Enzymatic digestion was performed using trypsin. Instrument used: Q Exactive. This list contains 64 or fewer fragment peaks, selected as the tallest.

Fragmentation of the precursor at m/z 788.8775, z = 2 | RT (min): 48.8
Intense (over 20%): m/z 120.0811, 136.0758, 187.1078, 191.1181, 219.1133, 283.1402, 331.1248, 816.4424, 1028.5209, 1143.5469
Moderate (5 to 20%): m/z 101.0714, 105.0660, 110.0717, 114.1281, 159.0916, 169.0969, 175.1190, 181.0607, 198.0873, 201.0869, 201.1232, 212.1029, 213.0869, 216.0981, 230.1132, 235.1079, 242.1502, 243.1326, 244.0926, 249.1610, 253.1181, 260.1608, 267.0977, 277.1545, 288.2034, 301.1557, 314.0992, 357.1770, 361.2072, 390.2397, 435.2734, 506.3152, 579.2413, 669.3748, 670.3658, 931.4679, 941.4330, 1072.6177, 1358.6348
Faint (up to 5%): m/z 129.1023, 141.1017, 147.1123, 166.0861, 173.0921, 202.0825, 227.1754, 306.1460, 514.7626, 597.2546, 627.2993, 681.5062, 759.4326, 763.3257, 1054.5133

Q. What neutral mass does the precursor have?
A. It is 1575.740 Da, since (m/z − 1.00728) × 2 gives that value.

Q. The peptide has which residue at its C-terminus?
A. The residue is arginine (R).

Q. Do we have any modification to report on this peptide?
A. No.

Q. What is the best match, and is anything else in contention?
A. AFSQDPDFYAFIR
Conf.: 0.99

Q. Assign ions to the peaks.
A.
- 1028.5209: y8
- 120.0811: immonium F
- 191.1181: a2
- 816.4424: y6
- 136.0758: immonium Y
- 1143.5469: y9
- 219.1133: b2
- 331.1248: internal-SQD
- 216.0981: internal-SQ
- 175.1190: y1
- 244.0926: internal-QD
- 669.3748: y5
- 101.0714: immonium Q
- 1358.6348: y11
- 213.0869: internal-DP
- 931.4679: y7
- 435.2734: y3
- 288.2034: y2
- 198.0873: internal-SQ-H2O
- 235.1079: internal-FS
- 514.7626: y8 2+
- 306.1460: b3
- 627.2993: y10-H2O 2+

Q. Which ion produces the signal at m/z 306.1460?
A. The annotation at m/z 306.1460 is b3, which stands for the first 3 residues (AFS), charge 1+.